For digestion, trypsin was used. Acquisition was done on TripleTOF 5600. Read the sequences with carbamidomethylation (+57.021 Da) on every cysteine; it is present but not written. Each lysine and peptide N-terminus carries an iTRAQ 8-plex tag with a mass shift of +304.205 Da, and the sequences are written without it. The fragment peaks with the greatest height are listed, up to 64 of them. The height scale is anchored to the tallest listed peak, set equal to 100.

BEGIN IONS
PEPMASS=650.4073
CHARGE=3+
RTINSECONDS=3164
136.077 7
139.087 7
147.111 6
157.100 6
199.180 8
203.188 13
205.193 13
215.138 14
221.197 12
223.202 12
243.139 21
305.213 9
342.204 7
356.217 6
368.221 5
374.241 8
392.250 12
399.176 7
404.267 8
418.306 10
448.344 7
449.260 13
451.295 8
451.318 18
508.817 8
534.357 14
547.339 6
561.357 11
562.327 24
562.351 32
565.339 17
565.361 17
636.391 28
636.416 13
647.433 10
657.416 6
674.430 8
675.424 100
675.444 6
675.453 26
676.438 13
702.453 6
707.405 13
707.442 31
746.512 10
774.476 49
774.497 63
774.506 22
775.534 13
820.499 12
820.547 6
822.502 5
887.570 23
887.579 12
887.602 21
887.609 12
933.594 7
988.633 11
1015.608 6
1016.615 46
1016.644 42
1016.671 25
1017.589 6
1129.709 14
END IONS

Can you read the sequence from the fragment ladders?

The precursor at m/z 650.4073 with charge 3+ has a neutral mass of 1948.200 Da.

Here is the y series, read from the C-terminus and starting from water plus a proton (19.018):
y1 451.318: +432.300 = K(+304.21)
y2 565.361: +114.043 = N
y3 636.391: +71.030 = A
y4 707.442: +71.051 = A
y6 933.594: +226.152 = a mass that would fit L/I + L/I
How far from the last y ion to MH+? 1015.61 = an unread stretch

b series, read from the N-terminus, beginning at a proton (1.007):
b1 392.250: +391.243 = S with the terminal +304.21
b2 449.260: +57.010 = G
b3 562.351: +113.091 = L/I
b4 675.444: +113.093 = L/I
b5 774.506: +99.062 = V
b6 887.579: +113.073 = L/I
b7 1016.615: +129.036 = E
b8 1129.709: +113.094 = L/I

From b 1129.709, y 707.442 and the neutral mass: 113.06 = L/I

The spectrum matches SGLLVLEILAANK, whose calculated mass is 1948.218 Da. Telling L from I takes more than these masses.

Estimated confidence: 99%
Peak annotations:
b7: 1016.615
b3: 562.351
y4: 707.442
y3: 636.391
b5: 774.506
y1: 451.318
y2: 565.361
b8: 1129.709
a3: 534.357
b2: 449.260
b1: 392.250
b6: 887.579
a7: 988.633
a5: 746.512
tag ion: 305.213
y6: 933.594
VLE internal: 342.204
b4-H2O: 657.416
LEI internal: 356.217
b4: 675.444